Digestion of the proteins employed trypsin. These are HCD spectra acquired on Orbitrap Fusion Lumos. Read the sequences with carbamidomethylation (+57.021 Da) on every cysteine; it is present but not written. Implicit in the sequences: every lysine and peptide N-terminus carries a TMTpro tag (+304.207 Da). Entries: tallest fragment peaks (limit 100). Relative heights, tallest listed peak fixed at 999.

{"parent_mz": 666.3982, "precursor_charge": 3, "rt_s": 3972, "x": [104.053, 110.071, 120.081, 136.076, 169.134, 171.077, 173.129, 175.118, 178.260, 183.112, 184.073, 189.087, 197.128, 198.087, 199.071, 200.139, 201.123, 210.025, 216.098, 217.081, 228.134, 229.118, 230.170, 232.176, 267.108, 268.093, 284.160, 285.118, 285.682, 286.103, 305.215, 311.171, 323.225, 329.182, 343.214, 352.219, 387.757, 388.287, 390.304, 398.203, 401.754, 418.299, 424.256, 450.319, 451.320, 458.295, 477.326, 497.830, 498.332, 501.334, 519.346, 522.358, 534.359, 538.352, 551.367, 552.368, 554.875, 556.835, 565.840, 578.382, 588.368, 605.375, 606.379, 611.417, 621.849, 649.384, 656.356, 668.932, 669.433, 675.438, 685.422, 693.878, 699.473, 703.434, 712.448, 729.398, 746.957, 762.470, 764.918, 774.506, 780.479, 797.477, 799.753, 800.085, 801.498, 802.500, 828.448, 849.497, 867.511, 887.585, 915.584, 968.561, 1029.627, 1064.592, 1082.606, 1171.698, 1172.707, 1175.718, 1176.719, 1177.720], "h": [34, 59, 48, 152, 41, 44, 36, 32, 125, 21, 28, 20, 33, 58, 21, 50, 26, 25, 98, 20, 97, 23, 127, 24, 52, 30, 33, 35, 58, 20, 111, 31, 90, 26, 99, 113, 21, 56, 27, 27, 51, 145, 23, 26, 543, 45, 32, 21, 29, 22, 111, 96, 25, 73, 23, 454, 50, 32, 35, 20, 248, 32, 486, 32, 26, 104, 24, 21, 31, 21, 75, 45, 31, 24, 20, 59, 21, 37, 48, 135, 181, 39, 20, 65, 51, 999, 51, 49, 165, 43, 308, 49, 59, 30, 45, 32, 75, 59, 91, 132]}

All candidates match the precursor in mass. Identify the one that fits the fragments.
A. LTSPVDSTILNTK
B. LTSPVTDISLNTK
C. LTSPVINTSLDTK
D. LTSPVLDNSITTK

Chosen: C (LTSPVINTSLDTK). Count of matched b and y ions: 7 for A, 7 for B, 13 for C and 9 for D.

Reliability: high
Labelled peaks:
802.500: b5
451.320: y1
606.379: b3
552.368: y2
915.584: b6
588.368: b3-H2O
780.479: y4
867.511: y5
418.299: b1
774.506: a5
305.215: intact tag
519.346: b2
649.384: y3-H2O
216.098: internal NT
228.134: internal IN
685.422: b4-H2O
1029.627: b7
198.087: internal NT-H2O
200.139: internal IN-CO
968.561: y6
849.497: y5-H2O
1082.606: y7
171.077: internal TS-H2O
887.585: a6
169.134: internal PV-CO
762.470: y4-H2O
173.129: internal SL-CO
197.128: internal PV
284.160: internal SPV
311.171: internal INT-H2O
1064.592: y7-H2O
390.304: a1
329.182: internal INT
201.123: internal SL
534.359: y2-H2O
703.434: b4
229.118: internal LD
424.256: internal PVIN
501.334: b2-H2O
183.112: internal SL-H2O
199.071: internal DT-H2O
675.438: a4
578.382: a3
189.087: internal TS
217.081: internal DT